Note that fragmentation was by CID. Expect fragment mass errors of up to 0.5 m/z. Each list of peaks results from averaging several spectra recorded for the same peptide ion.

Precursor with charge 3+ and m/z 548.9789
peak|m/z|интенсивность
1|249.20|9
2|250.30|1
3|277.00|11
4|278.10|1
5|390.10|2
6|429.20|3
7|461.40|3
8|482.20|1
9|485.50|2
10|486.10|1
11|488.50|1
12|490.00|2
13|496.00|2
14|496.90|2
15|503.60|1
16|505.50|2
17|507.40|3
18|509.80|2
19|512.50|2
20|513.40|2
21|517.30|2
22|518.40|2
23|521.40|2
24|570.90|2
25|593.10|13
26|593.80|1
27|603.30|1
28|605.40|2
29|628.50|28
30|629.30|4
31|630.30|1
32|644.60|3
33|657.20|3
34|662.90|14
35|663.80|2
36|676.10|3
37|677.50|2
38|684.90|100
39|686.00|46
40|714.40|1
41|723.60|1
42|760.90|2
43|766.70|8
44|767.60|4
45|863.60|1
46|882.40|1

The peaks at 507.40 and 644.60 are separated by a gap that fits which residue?
Observed difference: 137.20. Matching residue: histidine (H). Residue mass: 137.06.

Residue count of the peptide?
It has 14 residues.

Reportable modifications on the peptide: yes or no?
No modification to report.

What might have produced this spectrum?
#1 IYLASQLVLHGFQR - 99%

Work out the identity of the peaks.
249.20 -> a2+; 277.00 -> b2+; 461.40 -> b4+; 485.50 -> y8++; 507.40 -> y4+; 593.10 -> y10++; 628.50 -> y11++; 644.60 -> y5+; 662.90 -> b12-H2O++; 676.10 -> y12-H2O++; 684.90 -> y12++; 766.70 -> y13++

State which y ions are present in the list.
y4, y5, y8, y10, y11, y12 and y13.

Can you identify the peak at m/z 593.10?
It is y10++ at m/z 593.10: the last 10 residues (SQLVLHGFQR), charge 2+.

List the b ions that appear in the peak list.
b2 and b4.

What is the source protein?
ADP-ribosylation factor guanine nucleotide-exchange factor sec71 (sec71, Q9UT02), residues 1729 to 1742.